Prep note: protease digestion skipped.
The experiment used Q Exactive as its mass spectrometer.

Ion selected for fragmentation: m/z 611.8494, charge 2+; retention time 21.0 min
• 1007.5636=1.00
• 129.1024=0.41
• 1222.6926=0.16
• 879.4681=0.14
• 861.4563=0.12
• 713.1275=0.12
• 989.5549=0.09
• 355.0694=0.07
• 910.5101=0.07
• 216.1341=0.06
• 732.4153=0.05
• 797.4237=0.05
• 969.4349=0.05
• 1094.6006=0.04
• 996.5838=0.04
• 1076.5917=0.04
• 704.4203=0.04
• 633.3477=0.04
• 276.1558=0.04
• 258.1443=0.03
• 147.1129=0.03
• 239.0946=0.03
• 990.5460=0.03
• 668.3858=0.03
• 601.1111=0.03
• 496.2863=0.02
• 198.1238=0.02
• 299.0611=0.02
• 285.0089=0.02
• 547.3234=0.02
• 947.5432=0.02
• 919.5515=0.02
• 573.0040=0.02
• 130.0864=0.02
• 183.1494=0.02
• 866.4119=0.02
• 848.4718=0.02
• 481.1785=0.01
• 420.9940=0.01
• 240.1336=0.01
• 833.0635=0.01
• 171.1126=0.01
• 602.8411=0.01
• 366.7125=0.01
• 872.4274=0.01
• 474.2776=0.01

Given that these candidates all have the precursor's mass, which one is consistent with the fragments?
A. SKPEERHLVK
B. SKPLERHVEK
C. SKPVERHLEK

B. The b and y ion matches total 5 for A, 11 for B and 8 for C.

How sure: secure
Labelled peaks: 1007.56 = y8; 129.10 = y1-H2O; 1222.69 = prec; 989.55 = y8-H2O; 910.51 = y7; 216.13 = b2; 732.42 = PLERHV internal; 797.42 = y6; 1076.59 = b9; 633.35 = PLERH internal; 276.16 = y2; 258.14 = y2-H2O; 147.11 = y1; 990.55 = y8-NH3; 668.39 = y5; 496.29 = PLER internal; 198.12 = b2-H2O; 947.54 = b8; 919.55 = a8; 130.09 = y1-NH3; 848.47 = b7; 602.84 = prec-H2O(2+); 474.28 = b8(2+)